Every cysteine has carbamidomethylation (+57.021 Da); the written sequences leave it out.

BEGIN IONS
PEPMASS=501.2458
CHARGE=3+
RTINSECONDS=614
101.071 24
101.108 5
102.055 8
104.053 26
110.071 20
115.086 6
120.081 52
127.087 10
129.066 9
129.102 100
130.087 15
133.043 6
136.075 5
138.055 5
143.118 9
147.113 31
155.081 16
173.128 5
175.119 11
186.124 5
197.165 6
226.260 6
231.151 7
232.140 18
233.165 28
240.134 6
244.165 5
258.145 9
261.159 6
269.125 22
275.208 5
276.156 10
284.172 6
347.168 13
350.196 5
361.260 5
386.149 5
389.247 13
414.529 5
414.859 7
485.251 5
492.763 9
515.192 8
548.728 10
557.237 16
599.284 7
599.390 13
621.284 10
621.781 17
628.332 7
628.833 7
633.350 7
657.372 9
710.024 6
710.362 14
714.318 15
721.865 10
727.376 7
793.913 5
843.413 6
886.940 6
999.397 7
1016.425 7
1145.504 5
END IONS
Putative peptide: KIFPGNMDNNSHK
Est. probability: 99%
Mods: none | Elemental formula: C64H100N20O20S | Calculated mass: 1500.7143 Da | Mass error: +0.8 ppm | Explained intensity: 52% | Backbone bonds with an ion: 8 of 12 | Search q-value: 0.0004 | Precursor neutral mass: 1500.716 Da | Termini: one end was not made by the enzyme
Peak assignments:
ion	m/z
a1	101.108
imm(M)	104.053
imm(H)	110.071
imm(F)	120.081
y1-H2O	129.102
y1-NH3	130.087
y1	147.113
b3-H2O++	186.124
PGN internal	269.125
y2	284.172
a3	361.260
b3	389.247
y4	485.251
PGNMD internal	515.192
y10-NH3++	548.728
y10++	557.237
y5	599.284
y11-H2O++	621.781
b6	657.372
y6	714.318
y9-NH3	999.397
y9	1016.425

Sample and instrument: Proteins were proteolysed with trypsin. Spectra were acquired on Orbitrap Exploris 480.